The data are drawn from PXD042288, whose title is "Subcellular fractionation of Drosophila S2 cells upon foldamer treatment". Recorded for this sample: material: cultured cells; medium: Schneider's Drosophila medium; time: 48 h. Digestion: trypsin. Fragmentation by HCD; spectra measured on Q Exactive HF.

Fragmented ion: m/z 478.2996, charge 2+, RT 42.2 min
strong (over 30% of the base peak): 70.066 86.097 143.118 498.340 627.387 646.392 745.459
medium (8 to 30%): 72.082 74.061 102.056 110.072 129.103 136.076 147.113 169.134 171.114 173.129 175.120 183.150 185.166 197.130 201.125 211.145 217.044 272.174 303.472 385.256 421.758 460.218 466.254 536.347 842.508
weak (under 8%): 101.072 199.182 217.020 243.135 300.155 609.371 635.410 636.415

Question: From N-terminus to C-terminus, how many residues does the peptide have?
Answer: 9 amino acid residues.

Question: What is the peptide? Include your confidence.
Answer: LPVGTSIIR
Reliability: high
Next best: none found

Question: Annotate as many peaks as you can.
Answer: imm. L/I (86.097), y6 (646.392), imm. P (70.066), y7 (745.459), y8²⁺ (421.758), imm. V (72.082), int. PV-CO (169.134), y1 (175.120), int. PV (197.130), int. SI-CO (173.129), b2 (211.145), y8 (842.508), imm. T (74.061), int. SI (201.125), a2 (183.150)

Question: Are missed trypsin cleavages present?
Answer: None.

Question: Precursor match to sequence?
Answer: The expected m/z is 478.3004, making the error -1.6 ppm.

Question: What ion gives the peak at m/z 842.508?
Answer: At m/z 842.508: y8, corresponding to the last 8 residues (PVGTSIIR), charge 1+.